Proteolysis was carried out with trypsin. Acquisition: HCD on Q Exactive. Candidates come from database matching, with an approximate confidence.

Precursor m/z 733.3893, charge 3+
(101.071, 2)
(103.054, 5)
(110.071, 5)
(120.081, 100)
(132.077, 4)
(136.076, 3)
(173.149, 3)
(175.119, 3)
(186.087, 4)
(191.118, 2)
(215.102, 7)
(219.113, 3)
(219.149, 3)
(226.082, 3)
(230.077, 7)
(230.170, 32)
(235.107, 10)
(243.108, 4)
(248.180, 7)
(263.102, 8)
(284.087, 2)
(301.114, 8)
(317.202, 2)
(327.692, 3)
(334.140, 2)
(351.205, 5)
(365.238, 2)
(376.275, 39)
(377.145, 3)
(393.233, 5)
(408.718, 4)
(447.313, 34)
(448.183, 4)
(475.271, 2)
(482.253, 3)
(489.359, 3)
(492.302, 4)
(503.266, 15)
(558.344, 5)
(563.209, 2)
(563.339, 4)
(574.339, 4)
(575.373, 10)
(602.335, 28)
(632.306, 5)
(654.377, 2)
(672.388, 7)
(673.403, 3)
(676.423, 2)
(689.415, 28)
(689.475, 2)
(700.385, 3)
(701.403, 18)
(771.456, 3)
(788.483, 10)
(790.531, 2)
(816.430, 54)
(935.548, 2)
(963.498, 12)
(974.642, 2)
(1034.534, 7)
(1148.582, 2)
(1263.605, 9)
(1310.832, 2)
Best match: [TMT6plex]-SGEVVDFANDFVNQAK[TMT6plex] (confident, 99%)
Mods: a TMT 6/10/11-plex tag on the N-terminus and a TMT 6/10/11-plex tag on K16
Formula: C92[13C]8H154N22[15N]2O31
Explained intensity: 84%
Bonds covered: 14 of 15
Order not shown by the fragments: G2-E3
Annotated peaks:
imm(Q)	101.071
imm(F)	120.081
int(AN)	186.087
int(FA-CO)	191.118
int(VD)	215.102
int(FA)	219.113
int(ND)	230.077
intact tag	230.170
int(DF-CO)	235.107
int(NQ)	243.108
int(DF)	263.102
int(AND)	301.114
b1	317.202
int(DFA)	334.140
y1	376.275
int(NDF)	377.145
y2	447.313
int(DFAN)	448.183
a3	475.271
b3	503.266
y3-NH3	558.344
a4	574.339
y3	575.373
b4	602.335
y4-NH3	672.388
y4	689.415
b5	701.403
y5-NH3	771.456
y5	788.483
b6	816.430
y6	935.548
b7	963.498
b8	1034.534
b9	1148.582
b10	1263.605